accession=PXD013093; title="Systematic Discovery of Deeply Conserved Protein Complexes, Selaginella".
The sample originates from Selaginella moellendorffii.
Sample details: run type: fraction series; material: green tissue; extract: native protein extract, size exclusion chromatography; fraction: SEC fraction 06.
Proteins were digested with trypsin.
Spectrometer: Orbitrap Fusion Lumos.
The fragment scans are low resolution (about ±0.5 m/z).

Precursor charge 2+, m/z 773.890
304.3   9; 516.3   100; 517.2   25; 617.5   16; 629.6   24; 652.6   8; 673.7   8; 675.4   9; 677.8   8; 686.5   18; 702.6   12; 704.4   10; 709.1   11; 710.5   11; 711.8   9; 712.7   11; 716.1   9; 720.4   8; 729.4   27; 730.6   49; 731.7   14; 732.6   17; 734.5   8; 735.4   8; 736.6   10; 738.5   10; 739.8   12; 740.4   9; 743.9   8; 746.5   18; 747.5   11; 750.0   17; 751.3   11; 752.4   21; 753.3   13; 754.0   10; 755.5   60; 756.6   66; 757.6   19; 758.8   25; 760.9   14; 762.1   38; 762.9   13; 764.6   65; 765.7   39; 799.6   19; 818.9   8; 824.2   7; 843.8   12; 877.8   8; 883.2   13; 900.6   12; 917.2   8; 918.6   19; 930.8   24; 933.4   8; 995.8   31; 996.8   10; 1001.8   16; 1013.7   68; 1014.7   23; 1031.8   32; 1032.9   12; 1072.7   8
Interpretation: ASSSAAAASLTIPDER [firm]
Chemical formula: C63H107N19O26
Monoisotopic mass: 1545.7635 Da
Explained intensity: 45%
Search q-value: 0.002
Neutral mass: 1545.765 Da
Specificity: one end was not made by the enzyme
Order not shown by the fragments: A1-A6, P13-D14, E15-R16
Fragment matches:
304.3   9 <y2>; 516.3   100 <y4>; 517.2   25 <y4 13C>; 617.5   16 <b8>; 629.6   24 <y5>; 652.6   8 <?>; 673.7   8 <?>; 675.4   9 <?>; 677.8   8 <?>; 686.5   18 <b9-H2O>; 702.6   12 <?>; 704.4   10 <?>; 709.1   11 <?>; 710.5   11 <?>; 711.8   9 <?>; 712.7   11 <?>; 716.1   9 <?>; 720.4   8 <?>; 729.4   27 <?>; 730.6   49 <y6>; 731.7   14 <y6 13C>; 732.6   17 <?>; 734.5   8 <?>; 735.4   8 <?>; 736.6   10 <?>; 738.5   10 <?>; 739.8   12 <?>; 740.4   9 <?>; 743.9   8 <?>; 746.5   18 <?>; 747.5   11 <?>; 750.0   17 <?>; 751.3   11 <?>; 752.4   21 <?>; 753.3   13 <?>; 754.0   10 <?>; 755.5   60 <?>; 756.6   66 <?>; 757.6   19 <?>; 758.8   25 <?>; 760.9   14 <?>; 762.1   38 <?>; 762.9   13 <?>; 764.6   65 <parent-H2O(2+)>; 765.7   39 <?>; 799.6   19 <b10-H2O>; 818.9   8 <?>; 824.2   7 <?>; 843.8   12 <y7>; 877.8   8 <?>; 883.2   13 <?>; 900.6   12 <b11-H2O>; 917.2   8 <?>; 918.6   19 <b11>; 930.8   24 <y8>; 933.4   8 <?>; 995.8   31 <?>; 996.8   10 <?>; 1001.8   16 <y9>; 1013.7   68 <b12-H2O>; 1014.7   23 <b12-H2O 13C>; 1031.8   32 <b12>; 1032.9   12 <b12 13C>; 1072.7   8 <y10>